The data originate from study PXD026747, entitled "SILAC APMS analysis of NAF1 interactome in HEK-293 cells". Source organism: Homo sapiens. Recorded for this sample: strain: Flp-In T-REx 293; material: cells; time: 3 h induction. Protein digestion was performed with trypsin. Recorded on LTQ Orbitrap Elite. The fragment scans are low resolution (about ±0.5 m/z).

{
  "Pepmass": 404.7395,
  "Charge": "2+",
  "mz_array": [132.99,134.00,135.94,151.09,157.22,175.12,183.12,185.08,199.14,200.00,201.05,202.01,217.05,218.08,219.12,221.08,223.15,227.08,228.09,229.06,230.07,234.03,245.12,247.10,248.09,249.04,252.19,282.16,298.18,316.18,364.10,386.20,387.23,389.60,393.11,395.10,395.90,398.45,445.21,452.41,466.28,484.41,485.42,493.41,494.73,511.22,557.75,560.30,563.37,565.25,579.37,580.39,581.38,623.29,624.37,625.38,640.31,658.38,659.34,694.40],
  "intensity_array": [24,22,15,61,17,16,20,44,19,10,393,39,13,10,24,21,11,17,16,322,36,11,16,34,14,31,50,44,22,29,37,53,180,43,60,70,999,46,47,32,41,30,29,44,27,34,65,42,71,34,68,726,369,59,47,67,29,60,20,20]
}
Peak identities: y1 151.09; y2 252.19; y4 493.41; y5 580.39; b2 229.06; b3 316.18; b6 658.38; y5-NH3 563.37; b3-H2O 298.18; b6-H2O 640.31; a2 201.05; parent-H2O(2+) 395.90; y5 13C 581.38; b6 13C 659.34
Sequence: DLSQLTK[Label:2H(4)] (90%)
Modified residues: a SILAC label on K7 | Formula: C34H57[2H]4N9O13 | Calculated mass: 807.4640 Da | Matched intensity: 66% | Bond coverage: 4 of 6 | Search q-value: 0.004 | Observed mass: 807.464 Da | Residues the ladder does not order: D1-L2, Q4-L5